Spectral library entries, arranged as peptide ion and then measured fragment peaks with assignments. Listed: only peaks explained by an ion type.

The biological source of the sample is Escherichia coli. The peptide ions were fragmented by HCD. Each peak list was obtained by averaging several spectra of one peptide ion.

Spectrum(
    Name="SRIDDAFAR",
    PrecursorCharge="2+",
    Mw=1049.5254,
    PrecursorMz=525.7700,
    peaks=[(86.097, 63, "immonium L/I"), (88.040, 33, "immonium D"), (112.087, 17, "immonium R-NH3"), (120.081, 59, "immonium F"), (158.092, 25, "y1-NH3"), (175.119, 100, "y1"), (227.114, 35, "b2-NH3"), (464.262, 43, "y4"), (472.253, 16, "b4"), (579.291, 15, "y5"), (587.279, 38, "b5"), (658.318, 13, "b6"), (694.316, 15, "y6"), (805.383, 14, "b7"), (807.400, 21, "y7")]
)
How sure: very high

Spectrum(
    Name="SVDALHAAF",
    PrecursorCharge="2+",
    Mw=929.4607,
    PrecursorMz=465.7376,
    peaks=[(120.081, 16, "immonium F"), (157.134, 3, "AL-CO internal"), (159.113, 100, "a2"), (166.086, 7, "y1"), (185.128, 2, "AL internal"), (187.108, 23, "b2"), (209.104, 13, "HA internal"), (215.103, 4, "VD internal"), (251.151, 4, "LH internal"), (280.141, 4, "HAA internal"), (302.133, 3, "b3"), (437.214, 20, "DALH internal"), (445.220, 8, "y4"), (744.369, 8, "y7"), (745.385, 2, "y7 isotope")]
)
How sure: very high

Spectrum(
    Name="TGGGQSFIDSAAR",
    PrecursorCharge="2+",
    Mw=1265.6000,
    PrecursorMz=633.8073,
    peaks=[(101.071, 33, "immonium Q"), (120.081, 40, "immonium F"), (131.082, 15, "a2"), (159.077, 34, "b2"), (175.119, 67, "y1"), (216.098, 39, "b3"), (273.120, 21, "b4"), (383.167, 17, "b5-H2O"), (404.226, 48, "y4"), (519.255, 53, "y5"), (624.802, 20, "p-H2O^2"), (779.406, 57, "y7"), (866.437, 100, "y8")]
)
How sure: very high

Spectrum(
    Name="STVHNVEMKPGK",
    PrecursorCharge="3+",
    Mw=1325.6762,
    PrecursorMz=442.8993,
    peaks=[(102.055, 19, "immonium E"), (104.053, 11, "immonium M"), (110.072, 68, "immonium H"), (129.102, 100, "y1-H2O"), (130.086, 16, "y1-NH3"), (147.113, 21, "y1"), (161.092, 22, "a2"), (186.124, 10, "y2-H2O"), (189.087, 17, "b2"), (204.134, 12, "y2"), (237.135, 21, "VH internal"), (252.109, 11, "HN internal"), (283.177, 9, "y3-H2O"), (301.187, 65, "y3"), (429.282, 12, "y4"), (511.266, 8, "y9-H2O^2"), (520.272, 36, "y9^2"), (539.257, 12, "b5"), (560.326, 13, "y5"), (569.807, 12, "y10^2"), (638.326, 9, "b6"), (689.365, 13, "y6"), (902.476, 15, "y8")]
)
How sure: very high